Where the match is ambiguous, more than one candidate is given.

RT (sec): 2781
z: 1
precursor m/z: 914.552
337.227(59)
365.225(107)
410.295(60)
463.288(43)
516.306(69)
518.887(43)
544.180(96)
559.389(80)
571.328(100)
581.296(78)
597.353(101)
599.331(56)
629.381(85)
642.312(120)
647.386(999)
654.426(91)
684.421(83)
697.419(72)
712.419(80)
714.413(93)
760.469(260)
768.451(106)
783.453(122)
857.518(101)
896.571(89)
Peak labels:
a4 337.227
b4 365.225
a6 571.328
b6 599.331
y6 647.386
a7 684.421
b7 712.419
y7 760.469
b8 783.453
y8 857.518
Best hit: GPLPPHLAL, near certain, 99%
Formula: C44H71N11O10
Monoisotopic mass: 913.5385 Da
Explained intensity: 62%
Bond coverage: 7 of 8
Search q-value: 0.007
Protein match: ATP-dependent RNA helicase A (DHX9, Q08211)
Residues: 111-119
Protein's organism: Homo sapiens
Observed mass: 913.545 Da
Residues whose order the peaks leave open: P5-H6

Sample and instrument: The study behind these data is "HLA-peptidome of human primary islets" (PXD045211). Taxonomy: Homo sapiens. Sample details: material: pancreatic islets; clinical group: non-diabetic donor; treatment: none (untreated); extract: HLA class I-bound peptides (W6/32 immunoprecipitation). Digestion: none; peptides measured without protease treatment. Note that the instrument was timsTOF SCP.